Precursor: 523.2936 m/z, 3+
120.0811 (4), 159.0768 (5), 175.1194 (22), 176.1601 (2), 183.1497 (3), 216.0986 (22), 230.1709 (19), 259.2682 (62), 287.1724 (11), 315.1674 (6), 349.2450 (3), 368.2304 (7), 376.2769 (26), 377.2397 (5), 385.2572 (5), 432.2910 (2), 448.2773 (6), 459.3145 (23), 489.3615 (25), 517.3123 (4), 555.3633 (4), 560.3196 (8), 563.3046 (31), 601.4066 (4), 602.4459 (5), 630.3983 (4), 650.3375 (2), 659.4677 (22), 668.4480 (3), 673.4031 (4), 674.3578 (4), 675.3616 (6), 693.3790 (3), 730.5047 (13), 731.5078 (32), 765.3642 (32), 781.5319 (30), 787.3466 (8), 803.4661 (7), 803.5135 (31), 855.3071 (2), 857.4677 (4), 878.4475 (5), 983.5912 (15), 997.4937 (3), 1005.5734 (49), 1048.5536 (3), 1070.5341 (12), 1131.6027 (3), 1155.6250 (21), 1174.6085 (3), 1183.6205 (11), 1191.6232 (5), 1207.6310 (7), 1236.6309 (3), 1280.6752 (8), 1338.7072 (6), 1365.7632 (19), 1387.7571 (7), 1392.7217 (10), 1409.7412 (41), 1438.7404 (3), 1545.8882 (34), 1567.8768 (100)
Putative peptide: [+229.1629]-FADSDLIGLPIR, carrying a sodium ion in place of a proton (+21.982 Da) at an undetermined site (0.90)
Source protein: Proline--tRNA ligase (proS, O31755) | Residues: 516-527 | Organism: Bacillus subtilis
Peak identities: [(175.1194, "y1"), (385.2572, "y3"), (555.3633, "y5"), (668.4480, "y6"), (781.5319, "y7"), (1005.5734, "y9"), (377.2397, "b1"), (448.2773, "b2"), (563.3046, "b3"), (650.3375, "b4"), (787.3466, "b5"), (1070.5341, "b8"), (1183.6205, "b9"), (1280.6752, "b10"), (368.2304, "y3-NH3"), (1174.6085, "y11-NH3"), (349.2450, "a1"), (1155.6250, "a9"), (1567.8768, "p"), (120.0811, "imm. F"), (230.1709, "cleaved tag")]

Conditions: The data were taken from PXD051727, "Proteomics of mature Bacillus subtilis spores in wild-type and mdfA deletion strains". In terms of species, the sample is from Bacillus subtilis PY79. Conditions of this sample: strain: PY79; material: mature spores; extract: high pH reversed-phase peptide fraction; fraction: 5. The peptides come from proteins digested with trypsin. Tandem mass spectra were obtained on Orbitrap Fusion.